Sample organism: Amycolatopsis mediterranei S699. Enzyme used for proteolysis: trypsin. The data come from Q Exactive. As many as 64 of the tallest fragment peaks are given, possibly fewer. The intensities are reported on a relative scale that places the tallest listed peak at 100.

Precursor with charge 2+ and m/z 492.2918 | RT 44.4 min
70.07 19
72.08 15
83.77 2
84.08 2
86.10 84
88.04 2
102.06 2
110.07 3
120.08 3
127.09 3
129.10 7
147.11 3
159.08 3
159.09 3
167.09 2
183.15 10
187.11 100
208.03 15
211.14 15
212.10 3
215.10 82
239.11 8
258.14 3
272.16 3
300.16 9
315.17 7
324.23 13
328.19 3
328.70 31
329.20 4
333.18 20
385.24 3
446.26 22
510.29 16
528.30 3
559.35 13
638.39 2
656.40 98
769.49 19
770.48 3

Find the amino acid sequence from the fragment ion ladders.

Given a precursor m/z of 492.2918 and a charge of 2+, the neutral mass equals 982.569 Da.

y series | from C-terminus | start H2O + H+ (19.018):
y1 147.11: +128.09 = K
y2 333.18: +186.07 = E(+57.02)
y3 446.26: +113.08 = L/I
y4 559.35: +113.09 = L/I
y5 656.40: +97.05 = P
y6 769.49: +113.09 = L/I
From the last y ion to the whole peptide (MH+): 214.09 = possibly D + V

b ladder from the N-terminus, baseline proton = 1.007:
b2 215.10: +214.09 = possibly D + V
b3 328.19: +113.09 = L/I

So far the sequence reads <gap 214.09>LPLLE[+57.0215]K, with masses in place of the unread parts. Read L as L or I.

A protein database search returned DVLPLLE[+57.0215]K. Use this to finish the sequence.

Gap 214.09 -> DV (214.095)
The peptide's calculated mass is 982.570 Da.

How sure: 90%
Peak identities: a2 at 187.11, y5 at 656.40, imm(L/I) at 86.10, b2 at 215.10, y5 2+ at 328.70, y3 at 446.26, y2 at 333.18, imm(P) at 70.07, y6 at 769.49, internal PLLE[+57.0215] at 510.29, internal LP at 211.14, imm(V) at 72.08, y4 at 559.35, internal LPL at 324.23, internal LP-CO at 183.15, internal LE[+57.0215] at 300.16, y1-H2O at 129.10, y2-H2O at 315.17, b3 at 328.19, y6 2+ at 385.24, y1 at 147.11, internal LE[+57.0215]-CO at 272.16, y5-H2O at 638.39, a1 at 88.04, imm(K-NH3) at 84.08